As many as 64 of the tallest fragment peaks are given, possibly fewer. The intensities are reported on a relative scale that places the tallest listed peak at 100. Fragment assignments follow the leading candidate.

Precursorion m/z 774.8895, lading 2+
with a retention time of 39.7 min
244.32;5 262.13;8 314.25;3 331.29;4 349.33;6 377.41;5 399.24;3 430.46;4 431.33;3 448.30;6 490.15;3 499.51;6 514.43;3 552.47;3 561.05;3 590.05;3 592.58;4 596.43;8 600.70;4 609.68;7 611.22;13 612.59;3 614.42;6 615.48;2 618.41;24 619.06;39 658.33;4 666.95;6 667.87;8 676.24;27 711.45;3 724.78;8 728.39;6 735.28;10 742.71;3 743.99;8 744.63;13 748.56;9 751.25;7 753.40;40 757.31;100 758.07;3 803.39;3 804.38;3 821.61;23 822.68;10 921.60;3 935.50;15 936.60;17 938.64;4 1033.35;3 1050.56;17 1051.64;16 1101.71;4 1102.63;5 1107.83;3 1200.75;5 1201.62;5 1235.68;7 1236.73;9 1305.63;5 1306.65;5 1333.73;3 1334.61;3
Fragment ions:
y2 +SR: 262.13
y3 +S: 349.33
y4 +V: 448.30
y5 +Y: 611.22
y7 +PL: 821.61
y8 +N: 935.50
y9 +D: 1050.56
y11 +GK: 1235.68
y11++: 618.41
y12++ +D: 676.24
y13++ +P: 724.78
b3 +TPD: 314.25
b6 +GKD: 614.42
b7 +N: 728.39
b9 +PL: 938.64
b10 +Y: 1101.71
b11 +V: 1200.75
y3-H2O: 331.29
y7-H2O: 803.39
y12-NH3: 1333.73
b6-H2O: 596.43
b6 M+1: 615.48
y7 M+1: 822.68
b11 M+1: 1201.62
Sequence: TPDGKDNPLYVSSR (99%)
Modifications: none
Calculated mass: 1547.7580 Da
Share of listed intensity explained: 36%
Bond coverage: 10 of 13
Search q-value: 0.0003
Measured neutral mass: 1547.764 Da
Stretches of unproven order: G4-K5, P8-L9, S13-R14

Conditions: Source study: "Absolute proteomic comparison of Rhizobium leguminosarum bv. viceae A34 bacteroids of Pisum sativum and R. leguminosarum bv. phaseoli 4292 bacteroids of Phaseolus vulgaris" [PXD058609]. Experimental condition: material: root nodule bacteroids. Proteins were subjected to digestion with trypsin. Instrument: LTQ Orbitrap; fragmentation: CID. Fragment m/z values are accurate only to about 0.5.